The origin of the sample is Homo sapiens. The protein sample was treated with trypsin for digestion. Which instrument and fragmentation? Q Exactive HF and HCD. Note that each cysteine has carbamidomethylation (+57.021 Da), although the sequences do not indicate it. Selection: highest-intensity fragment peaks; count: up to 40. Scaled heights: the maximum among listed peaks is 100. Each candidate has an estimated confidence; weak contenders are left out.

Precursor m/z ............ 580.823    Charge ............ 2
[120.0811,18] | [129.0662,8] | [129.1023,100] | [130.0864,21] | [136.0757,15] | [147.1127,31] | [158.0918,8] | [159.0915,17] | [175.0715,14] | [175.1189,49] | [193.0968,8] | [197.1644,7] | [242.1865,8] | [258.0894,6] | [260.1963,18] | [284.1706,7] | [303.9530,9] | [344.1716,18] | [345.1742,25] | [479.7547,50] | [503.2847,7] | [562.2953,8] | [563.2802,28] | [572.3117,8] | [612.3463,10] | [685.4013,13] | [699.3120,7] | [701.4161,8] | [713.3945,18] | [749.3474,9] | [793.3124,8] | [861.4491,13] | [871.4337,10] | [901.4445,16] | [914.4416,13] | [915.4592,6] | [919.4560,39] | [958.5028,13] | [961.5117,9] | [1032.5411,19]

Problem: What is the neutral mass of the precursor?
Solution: Applying (m/z − 1.00728) × 2 yields 1159.631 Da.

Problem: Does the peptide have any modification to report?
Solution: Negative.

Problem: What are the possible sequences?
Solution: KLGLMDNEIK
How sure: 99%

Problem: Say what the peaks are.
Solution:
y1-H2O: 129.1023
y1-NH3: 130.0864
y1: 147.1127
b2: 242.1865
y2: 260.1963
y4: 503.2847
p-NH3^2: 572.3117
y6: 749.3474
b8: 901.4445
y8: 919.4560
y9: 1032.5411

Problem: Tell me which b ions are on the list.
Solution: b2 and b8.

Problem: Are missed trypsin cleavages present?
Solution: 1 missed: after K1.